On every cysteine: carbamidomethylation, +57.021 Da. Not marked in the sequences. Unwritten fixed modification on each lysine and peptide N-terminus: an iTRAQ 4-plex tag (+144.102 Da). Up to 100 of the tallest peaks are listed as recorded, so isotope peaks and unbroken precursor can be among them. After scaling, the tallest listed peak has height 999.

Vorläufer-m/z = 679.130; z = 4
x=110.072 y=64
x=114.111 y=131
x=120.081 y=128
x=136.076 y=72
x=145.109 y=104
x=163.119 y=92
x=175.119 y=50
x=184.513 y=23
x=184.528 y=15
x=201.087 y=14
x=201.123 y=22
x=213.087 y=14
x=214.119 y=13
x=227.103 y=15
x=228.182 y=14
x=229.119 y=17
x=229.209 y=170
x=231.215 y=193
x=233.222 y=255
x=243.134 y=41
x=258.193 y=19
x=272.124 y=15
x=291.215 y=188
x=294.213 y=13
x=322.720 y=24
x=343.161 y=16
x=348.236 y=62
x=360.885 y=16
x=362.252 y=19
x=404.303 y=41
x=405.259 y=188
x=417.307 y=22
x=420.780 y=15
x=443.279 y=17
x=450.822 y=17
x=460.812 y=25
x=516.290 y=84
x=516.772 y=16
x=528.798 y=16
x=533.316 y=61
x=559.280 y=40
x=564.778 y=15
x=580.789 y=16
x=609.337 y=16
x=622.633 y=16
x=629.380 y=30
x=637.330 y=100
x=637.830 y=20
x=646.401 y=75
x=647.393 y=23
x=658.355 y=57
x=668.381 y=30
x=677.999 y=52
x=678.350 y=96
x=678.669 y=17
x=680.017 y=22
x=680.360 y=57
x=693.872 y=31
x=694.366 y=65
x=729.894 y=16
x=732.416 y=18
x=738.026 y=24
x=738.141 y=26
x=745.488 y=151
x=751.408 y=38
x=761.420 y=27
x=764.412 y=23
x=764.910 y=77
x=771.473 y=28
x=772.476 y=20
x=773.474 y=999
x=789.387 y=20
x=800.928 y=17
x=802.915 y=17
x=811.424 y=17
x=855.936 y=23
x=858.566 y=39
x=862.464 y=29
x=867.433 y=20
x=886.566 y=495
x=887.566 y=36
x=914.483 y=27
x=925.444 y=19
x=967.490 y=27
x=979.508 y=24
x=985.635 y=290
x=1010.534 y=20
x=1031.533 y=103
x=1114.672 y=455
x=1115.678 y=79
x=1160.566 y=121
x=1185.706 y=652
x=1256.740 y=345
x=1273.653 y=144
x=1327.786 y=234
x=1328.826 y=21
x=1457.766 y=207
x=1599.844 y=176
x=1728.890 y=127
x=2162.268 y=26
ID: KLGGEIVEAAAILEFTDLQGGK with a sodium ion in place of a proton (+21.982 Da); the site is not settled
Probability correct: 90%
From protein: Adenine phosphoribosyltransferase (apt, Q5F774)
Location: 146-167
Precursor neutral mass: 2712.491 Da
Fragment matches:
  114.111 tag reporter
  120.081 imm. F
  145.109 whole tag
  201.087 int EA
  201.123 int VE-CO
  214.119 int AAA
  229.119 int VE
  243.134 int EI
  272.124 int EAA
  291.215 y1
  294.213 b3++
  322.720 b4++
  343.161 int EAAA
  348.236 y2
  405.259 y3
  417.307 b1
  516.290 y4-NH3
  533.316 y4
  580.789 y9++
  629.380 y5-NH3
  637.330 y10++
  637.830 y10++ M+1
  646.401 y5
  693.872 y11++
  761.420 y6
  764.910 y13++
  773.474 b5
  855.936 y15-H2O++
  858.566 a6
  862.464 y7
  886.566 b6
  887.566 b6 M+1
  914.483 y16++
  985.635 b7
  1114.672 b8
  1115.678 b8 M+1
  1160.566 y9
  1185.706 b9
  1256.740 b10
  1273.653 y10
  1327.786 b11
  1457.766 y12
  1599.844 y14
  1728.890 y15

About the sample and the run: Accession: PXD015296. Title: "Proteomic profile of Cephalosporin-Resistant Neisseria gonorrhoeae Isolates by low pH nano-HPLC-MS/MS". Organism(s): Neisseria gonorrhoeae. The proteins were cleaved with trypsin. Instrument used: Q Exactive.